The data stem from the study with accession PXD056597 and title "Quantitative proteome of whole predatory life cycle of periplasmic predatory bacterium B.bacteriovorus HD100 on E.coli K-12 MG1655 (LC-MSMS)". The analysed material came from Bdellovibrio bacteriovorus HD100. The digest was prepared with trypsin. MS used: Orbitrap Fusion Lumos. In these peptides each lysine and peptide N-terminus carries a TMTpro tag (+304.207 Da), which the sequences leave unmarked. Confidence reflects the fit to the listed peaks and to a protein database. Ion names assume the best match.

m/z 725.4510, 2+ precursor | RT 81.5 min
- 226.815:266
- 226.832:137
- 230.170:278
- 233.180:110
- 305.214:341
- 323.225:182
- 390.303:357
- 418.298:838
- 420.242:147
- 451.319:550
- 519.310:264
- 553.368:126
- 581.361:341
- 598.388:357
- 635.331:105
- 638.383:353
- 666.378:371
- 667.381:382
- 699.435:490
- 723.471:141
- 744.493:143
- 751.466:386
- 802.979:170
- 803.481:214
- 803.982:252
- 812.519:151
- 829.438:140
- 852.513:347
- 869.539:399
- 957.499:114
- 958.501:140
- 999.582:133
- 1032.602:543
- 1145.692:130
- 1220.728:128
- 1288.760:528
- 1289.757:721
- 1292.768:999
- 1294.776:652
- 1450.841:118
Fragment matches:
mz,ion
451.32,y1
598.39,y2
699.44,y3
812.52,y4
869.54,y5
1032.60,y6
418.30,b1
581.36,b2
638.38,b3
751.47,b4
852.51,b5
999.58,b6
390.30,a1
553.37,a2
723.47,a4
305.21,cleaved tag
ID: LYGLTFK
Certainty: 99%
Also possible: none found
Modifications: only the fixed ones
Calculated monoisotopic mass: 1448.8888 Da
Backbone bonds with an ion: 6 of 6
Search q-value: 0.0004
From protein: Peptidyl-dipeptidase (dcp, Q6MII6)
Organism: Bdellovibrio bacteriovorus
Measured neutral mass: 1448.887 Da